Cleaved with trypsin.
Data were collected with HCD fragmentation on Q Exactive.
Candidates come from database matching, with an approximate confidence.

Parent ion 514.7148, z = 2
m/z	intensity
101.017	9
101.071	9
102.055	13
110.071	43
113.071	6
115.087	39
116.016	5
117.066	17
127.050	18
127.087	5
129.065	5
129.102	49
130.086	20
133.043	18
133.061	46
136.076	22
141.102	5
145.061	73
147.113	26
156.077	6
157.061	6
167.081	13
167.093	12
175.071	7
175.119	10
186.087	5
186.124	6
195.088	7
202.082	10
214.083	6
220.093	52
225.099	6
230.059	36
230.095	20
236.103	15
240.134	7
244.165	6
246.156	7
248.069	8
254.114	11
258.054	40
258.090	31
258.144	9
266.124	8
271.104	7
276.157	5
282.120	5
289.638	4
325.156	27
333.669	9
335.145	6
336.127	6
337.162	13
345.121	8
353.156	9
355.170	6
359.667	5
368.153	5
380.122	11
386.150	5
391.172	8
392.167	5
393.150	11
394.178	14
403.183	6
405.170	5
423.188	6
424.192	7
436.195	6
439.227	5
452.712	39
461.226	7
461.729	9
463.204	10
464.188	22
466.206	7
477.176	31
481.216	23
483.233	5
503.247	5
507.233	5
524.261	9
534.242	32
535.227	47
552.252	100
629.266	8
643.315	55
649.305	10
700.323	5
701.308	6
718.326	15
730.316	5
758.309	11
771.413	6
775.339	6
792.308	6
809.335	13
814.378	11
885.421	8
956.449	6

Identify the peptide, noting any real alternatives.
- QSHGAAPC[Carbamidomethyl]SGG (99%)

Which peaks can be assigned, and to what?
552.252: b6; 220.093: y3; 535.227: b6-NH3; 133.061: y2; 110.071: immonium H; 534.242: b6-H2O; 477.176: y5; 325.156: b7^2; 481.216: b5; 464.188: b5-NH3; 133.043: immonium C(cam); 809.335: b8; 337.162: internal HGAA; 380.122: y4; 393.150: b4-NH3; 202.082: y3-H2O; 649.305: b7; 463.204: b5-H2O; 101.071: a1; 353.156: b3; 524.261: a6; 266.124: internal HGA; 345.121: internal PC[Carbamidomethyl]S; 240.134: internal AAP; 335.145: b3-H2O; 792.308: b8-NH3; 336.127: b3-NH3; 405.170: b8^2; 392.167: b4-H2O; 282.120: internal SHG

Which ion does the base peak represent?
At m/z 552.252: b6, corresponding to the first 6 residues (QSHGAA), charge 1+.

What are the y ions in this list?
y2, y3, y4 and y5.